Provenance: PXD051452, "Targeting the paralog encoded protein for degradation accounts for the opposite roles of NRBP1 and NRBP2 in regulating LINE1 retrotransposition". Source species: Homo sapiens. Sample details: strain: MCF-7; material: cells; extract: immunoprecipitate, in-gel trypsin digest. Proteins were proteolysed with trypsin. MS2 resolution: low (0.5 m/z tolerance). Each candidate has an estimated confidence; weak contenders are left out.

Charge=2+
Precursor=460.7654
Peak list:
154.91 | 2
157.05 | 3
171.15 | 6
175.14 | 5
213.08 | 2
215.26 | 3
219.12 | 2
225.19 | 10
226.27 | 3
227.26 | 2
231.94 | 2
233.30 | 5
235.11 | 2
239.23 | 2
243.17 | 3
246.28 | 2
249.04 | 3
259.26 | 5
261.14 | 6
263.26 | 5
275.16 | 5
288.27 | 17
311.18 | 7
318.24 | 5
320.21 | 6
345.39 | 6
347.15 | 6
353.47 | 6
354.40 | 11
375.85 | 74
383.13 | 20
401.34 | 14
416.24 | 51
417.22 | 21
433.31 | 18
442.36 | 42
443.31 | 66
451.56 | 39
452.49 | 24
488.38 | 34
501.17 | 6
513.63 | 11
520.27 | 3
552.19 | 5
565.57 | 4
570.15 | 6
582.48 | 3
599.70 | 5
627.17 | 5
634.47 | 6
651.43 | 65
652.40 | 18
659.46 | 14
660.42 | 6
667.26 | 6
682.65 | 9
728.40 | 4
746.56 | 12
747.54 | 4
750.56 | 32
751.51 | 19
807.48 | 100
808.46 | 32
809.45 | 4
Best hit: IGVM(diox)SLIR (0.90)
Modified residues: dioxidation on M4; Calculated monoisotopic mass: 919.5161 Da; Intensity explained: 55%; Cleavages seen: 7 of 7; Organism: Homo sapiens; Measured neutral mass: 919.516 Da; Stretches of unproven order: none
Identified fragments: [(171.15, "b2"), (175.14, "y1"), (288.27, "y2"), (375.85, "y6^2+"), (401.34, "y3"), (433.31, "b4"), (451.56, "prec-H2O^2+"), (488.38, "y4"), (520.27, "b5"), (634.47, "y5-NH3"), (651.43, "y5"), (652.40, "y5 iso1"), (728.40, "b7-H2O"), (746.56, "b7"), (747.54, "b7 iso1"), (750.56, "y6"), (751.51, "y6 iso1"), (807.48, "y7"), (808.46, "y7 iso1")]